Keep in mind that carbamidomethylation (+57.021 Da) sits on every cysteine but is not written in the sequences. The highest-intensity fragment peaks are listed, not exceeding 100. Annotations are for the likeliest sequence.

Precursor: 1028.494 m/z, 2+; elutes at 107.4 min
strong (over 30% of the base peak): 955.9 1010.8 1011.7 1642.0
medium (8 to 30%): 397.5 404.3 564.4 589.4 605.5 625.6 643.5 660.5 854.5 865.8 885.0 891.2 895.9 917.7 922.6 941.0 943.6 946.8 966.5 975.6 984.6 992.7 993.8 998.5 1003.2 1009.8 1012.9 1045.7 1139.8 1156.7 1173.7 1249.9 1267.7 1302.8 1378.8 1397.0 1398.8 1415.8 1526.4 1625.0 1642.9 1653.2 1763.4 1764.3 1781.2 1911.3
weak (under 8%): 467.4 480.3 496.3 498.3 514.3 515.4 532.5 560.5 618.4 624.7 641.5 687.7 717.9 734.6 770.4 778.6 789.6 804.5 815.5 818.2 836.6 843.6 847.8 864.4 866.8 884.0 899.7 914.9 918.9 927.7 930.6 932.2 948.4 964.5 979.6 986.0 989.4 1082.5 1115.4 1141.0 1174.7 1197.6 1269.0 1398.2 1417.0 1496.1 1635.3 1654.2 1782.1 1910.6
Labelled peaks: 404.3 -> y3, 532.5 -> y4, 660.5 -> y5, 789.6 -> y6, 917.7 -> y7, 1045.7 -> y8, 1173.7 -> y9, 1302.8 -> y10, 1415.8 -> y11, 1642.0 -> y13, 641.5 -> b6, 1139.8 -> b10, 1267.7 -> b11, 1397.0 -> b12, 1653.2 -> b14, 1781.2 -> b15, 514.3 -> y4-H2O, 643.5 -> y5-NH3, 899.7 -> y7-H2O, 1156.7 -> y9-NH3, 1398.8 -> y11-NH3, 397.5 -> b4-H2O, 993.8 -> b9-H2O, 1249.9 -> b11-H2O, 1378.8 -> b12-H2O, 1625.0 -> y13-NH3 or a14, 1141.0 -> b10 iso1, 1174.7 -> y9 iso1, 1398.2 -> b12 iso1, 1642.9 -> y13 iso1, 1654.2 -> b14 iso1, 1782.1 -> b15 iso1
Assignment: TLSLPELEQQQEQQQEQ (confidence 0.99)
Modifications: none | Chemical formula: C85H138N24O35 | Calculated monoisotopic mass: 2054.9756 Da | Share of listed intensity explained: 37% | Bond coverage: 11 of 16 | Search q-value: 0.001 | Observed mass: 2054.973 Da

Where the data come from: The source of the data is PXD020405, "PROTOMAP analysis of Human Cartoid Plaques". The sample is from Homo sapiens. Conditions of this sample: material: carotid atherosclerotic plaque tissue; clinical group: carotid atherosclerosis; method: SDS-PAGE in-gel tryptic digest, label-free LC-MS/MS; fraction: gel band 13. The proteins were cleaved with trypsin. Fragmentation type: CID. Fragment tolerance: 0.5 m/z.